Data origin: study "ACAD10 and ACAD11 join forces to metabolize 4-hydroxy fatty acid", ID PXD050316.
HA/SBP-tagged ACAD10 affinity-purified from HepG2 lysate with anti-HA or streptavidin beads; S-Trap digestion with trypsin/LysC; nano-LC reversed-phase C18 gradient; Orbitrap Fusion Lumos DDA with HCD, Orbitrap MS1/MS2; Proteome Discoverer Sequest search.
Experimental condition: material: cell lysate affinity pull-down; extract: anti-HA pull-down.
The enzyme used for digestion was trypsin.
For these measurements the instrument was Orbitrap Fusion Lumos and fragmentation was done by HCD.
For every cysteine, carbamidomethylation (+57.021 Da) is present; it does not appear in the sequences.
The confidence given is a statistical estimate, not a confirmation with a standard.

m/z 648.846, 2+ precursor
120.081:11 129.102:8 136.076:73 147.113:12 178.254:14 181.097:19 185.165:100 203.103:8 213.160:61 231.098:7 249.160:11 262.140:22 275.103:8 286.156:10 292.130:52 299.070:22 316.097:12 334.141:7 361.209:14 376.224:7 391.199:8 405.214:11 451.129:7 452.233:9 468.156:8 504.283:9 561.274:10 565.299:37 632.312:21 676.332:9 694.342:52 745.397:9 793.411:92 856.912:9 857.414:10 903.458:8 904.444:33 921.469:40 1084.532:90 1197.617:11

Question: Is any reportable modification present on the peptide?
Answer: None.

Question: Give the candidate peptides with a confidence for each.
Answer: VLYQVEGFVDK
Estimated confidence: very strong

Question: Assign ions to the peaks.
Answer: 147.113 -> y(1)+; 262.140 -> y(2)+; 361.209 -> y(3)+; 565.299 -> y(5)+; 694.342 -> y(6)+; 793.411 -> y(7)+; 921.469 -> y(8)+; 1084.532 -> y(9)+; 1197.617 -> y(10)+; 213.160 -> b(2)+; 376.224 -> b(3)+; 504.283 -> b(4)+; 129.102 -> y(1)-H2O+; 676.332 -> y(6)-H2O+; 903.458 -> y(8)-H2O+; 904.444 -> y(8)-NH3+; 452.233 -> y(8)-H2O++; 185.165 -> a(2)+; 292.130 -> int(YQ); 334.141 -> int(EGF); 391.199 -> int(YQV); 405.214 -> int(LYQ); 120.081 -> F immonium; 136.076 -> Y immonium